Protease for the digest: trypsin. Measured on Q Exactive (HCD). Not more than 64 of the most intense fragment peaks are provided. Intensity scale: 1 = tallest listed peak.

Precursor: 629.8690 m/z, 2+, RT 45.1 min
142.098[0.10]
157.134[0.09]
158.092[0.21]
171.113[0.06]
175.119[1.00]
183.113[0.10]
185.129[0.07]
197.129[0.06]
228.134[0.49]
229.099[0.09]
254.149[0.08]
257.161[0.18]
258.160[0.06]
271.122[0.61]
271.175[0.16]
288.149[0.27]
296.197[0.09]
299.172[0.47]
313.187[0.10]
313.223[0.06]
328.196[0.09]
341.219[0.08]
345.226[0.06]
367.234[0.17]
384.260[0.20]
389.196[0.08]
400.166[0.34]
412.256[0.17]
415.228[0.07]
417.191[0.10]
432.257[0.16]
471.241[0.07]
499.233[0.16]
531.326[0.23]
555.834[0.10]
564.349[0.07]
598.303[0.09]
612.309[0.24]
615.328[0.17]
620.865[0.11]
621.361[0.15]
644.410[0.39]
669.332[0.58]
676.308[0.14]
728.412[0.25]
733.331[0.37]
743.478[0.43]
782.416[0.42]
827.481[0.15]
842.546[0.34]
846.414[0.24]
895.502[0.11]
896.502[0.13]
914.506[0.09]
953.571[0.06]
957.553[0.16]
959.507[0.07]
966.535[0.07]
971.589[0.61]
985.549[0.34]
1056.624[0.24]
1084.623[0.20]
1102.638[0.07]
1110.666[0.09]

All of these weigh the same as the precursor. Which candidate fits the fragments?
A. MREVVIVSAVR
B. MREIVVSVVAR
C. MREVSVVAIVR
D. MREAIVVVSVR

Answer: A
Matched b and y fragment ions: 17 for A, 11 for B, 9 for C and 8 for D.

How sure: 99%
Annotated peaks:
175.119: y1
971.589: y9
271.122: b2-17
743.478: y7
644.410: y6
842.546: y8
400.166: b3-17
985.549: b9
288.149: b2
728.412: b6
1056.624: a10
531.326: y5
158.092: y1-17
1084.623: b10
257.161: y2-17
615.328: b5
957.553: a9
499.233: b4-17
432.257: y4
621.361: parent-17^2
827.481: b7
896.502: b8-18
620.865: parent-18^2
417.191: b3
555.834: y10-17^2
914.506: b8
328.196: y3-17
598.303: b5-17
1110.666: y10-17
389.196: a3
415.228: y4-17
564.349: y10^2
171.113: int. AV
345.226: y3
953.571: y9-18